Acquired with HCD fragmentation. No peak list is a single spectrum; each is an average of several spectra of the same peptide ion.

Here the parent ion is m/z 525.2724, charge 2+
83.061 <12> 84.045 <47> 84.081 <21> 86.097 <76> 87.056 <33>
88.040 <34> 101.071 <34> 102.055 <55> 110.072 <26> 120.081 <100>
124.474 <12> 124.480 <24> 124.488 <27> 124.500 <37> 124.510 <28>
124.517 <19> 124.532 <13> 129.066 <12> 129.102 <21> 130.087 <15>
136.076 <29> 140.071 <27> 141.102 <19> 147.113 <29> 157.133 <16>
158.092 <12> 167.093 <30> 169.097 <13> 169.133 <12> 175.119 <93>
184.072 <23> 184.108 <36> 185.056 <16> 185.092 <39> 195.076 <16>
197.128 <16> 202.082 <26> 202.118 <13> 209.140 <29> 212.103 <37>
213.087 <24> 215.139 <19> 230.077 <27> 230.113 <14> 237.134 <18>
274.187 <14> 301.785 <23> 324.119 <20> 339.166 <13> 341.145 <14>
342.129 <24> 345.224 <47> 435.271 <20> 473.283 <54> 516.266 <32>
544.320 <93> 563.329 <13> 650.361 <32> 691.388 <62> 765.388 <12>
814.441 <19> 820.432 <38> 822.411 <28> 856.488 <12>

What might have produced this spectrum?
QTEFAQAVR, probability 99%

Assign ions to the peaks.
175.119 (y1+), 274.187 (y2+), 345.224 (y3+), 473.283 (y4+), 544.320 (y5+), 691.388 (y6+), 820.432 (y7+), 230.113 (b2+), 158.092 (y1-NH3+), 212.103 (b2-H2O+), 213.087 (b2-NH3+), 341.145 (b3-H2O+), 342.129 (b3-NH3+), 101.071 (a1+), 202.118 (a2+), 516.266 (p-H2O++), 84.045 (imm(E-H2O)), 102.055 (imm(E)), 120.081 (imm(F))

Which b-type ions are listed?
b2.

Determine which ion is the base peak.
For m/z 120.081, the assignment is imm(F): the immonium ion of phenylalanine.